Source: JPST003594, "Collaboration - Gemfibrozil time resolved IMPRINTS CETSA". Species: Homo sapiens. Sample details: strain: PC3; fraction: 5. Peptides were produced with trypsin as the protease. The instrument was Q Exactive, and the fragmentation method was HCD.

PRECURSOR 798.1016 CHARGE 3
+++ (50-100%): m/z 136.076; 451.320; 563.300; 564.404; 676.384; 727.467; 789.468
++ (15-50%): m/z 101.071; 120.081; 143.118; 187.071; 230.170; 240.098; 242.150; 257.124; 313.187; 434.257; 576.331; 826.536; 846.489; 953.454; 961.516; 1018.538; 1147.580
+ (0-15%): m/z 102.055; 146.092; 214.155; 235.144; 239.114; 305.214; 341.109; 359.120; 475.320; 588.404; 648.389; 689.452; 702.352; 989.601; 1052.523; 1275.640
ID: (+304.21)-EEIIGN(+0.98)GEQQYVYLK(+304.21) (confident, 99%)
PTMs: a TMTpro tag on the N-terminus, deamidation on N6 and a TMTpro tag on K15 | Elemental formula: C96[13C]14H172N20[15N]4O34 | Share of listed intensity explained: 72% | Backbone bonds with an ion: 14 of 14 | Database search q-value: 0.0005
Interpreted peaks:
101.071 Q immonium
102.055 E immonium
136.076 Y immonium
187.071 int. GE
257.124 int. QQ
305.214 tag ion
359.120 int. GN(+0.98)GE
434.257 b1
451.320 y1
563.300 b2
564.404 y2
648.389 a3
676.384 b3
727.467 y3
789.468 b4
826.536 y4
846.489 b5
961.516 b6
989.601 y5
1018.538 b7
1147.580 b8
1275.640 b9